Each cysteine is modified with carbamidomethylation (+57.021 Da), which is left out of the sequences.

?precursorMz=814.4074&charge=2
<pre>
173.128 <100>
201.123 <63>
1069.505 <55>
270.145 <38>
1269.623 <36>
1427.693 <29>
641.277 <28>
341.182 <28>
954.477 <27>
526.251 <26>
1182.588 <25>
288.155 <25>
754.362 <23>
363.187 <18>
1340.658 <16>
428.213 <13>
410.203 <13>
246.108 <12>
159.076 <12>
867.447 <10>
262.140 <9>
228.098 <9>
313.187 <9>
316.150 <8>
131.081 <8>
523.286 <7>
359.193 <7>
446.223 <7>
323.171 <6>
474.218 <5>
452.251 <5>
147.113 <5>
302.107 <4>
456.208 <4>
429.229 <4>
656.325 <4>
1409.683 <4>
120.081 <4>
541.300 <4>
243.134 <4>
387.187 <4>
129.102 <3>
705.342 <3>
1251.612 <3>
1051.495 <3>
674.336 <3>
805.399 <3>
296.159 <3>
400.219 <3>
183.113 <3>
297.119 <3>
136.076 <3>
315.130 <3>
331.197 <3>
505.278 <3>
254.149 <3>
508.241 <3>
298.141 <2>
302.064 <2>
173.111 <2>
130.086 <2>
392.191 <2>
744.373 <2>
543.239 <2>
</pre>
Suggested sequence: SLSASLDSLLDYTDK - confident
Mods: none
Elemental formula: C70H114N16O28
Theoretical neutral mass: 1626.7988 Da
Mass error: +0.9 ppm
Bonds covered: 13 of 14
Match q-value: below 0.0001
Measured neutral mass: 1626.800 Da
Fragment matches:
a(2): 173.128
b(2): 201.123
y(9): 1069.505
b(3)-H2O: 270.145
y(11): 1269.623
y(13): 1427.693
y(5): 641.277
b(4)-H2O: 341.182
y(8): 954.477
y(4): 526.251
y(10): 1182.588
b(3): 288.155
y(6): 754.362
y(3): 363.187
y(12): 1340.658
b(5)-H2O: 428.213
SAS internal: 246.108
SA internal: 159.076
y(7): 867.447
y(2): 262.140
SAS-H2O internal: 228.098
SLD internal: 316.150
SA-CO internal: 131.081
b(4): 359.193
b(5): 446.223
y(1): 147.113
b(7)-H2O: 656.325
y(13)-H2O: 1409.683
b(6)-H2O: 541.300
ASLD internal: 387.187
y(1)-H2O: 129.102
y(13)-H2O^2: 705.342
y(11)-H2O: 1251.612
y(9)-H2O: 1051.495
b(7): 674.336
prec-H2O^2: 805.399
b(2)-H2O: 183.113
imm(Y): 136.076
a(4): 331.197
y(4)-H2O: 508.241
SLD-H2O internal: 298.141
y(1)-NH3: 130.086

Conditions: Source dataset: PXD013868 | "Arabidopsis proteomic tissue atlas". Organism: Arabidopsis thaliana. Sample conditions: strain: Columbia-0; genotype: wild type. The protease here was trypsin. Mass spectrometer: Q Exactive HF. Fragmentation method: HCD.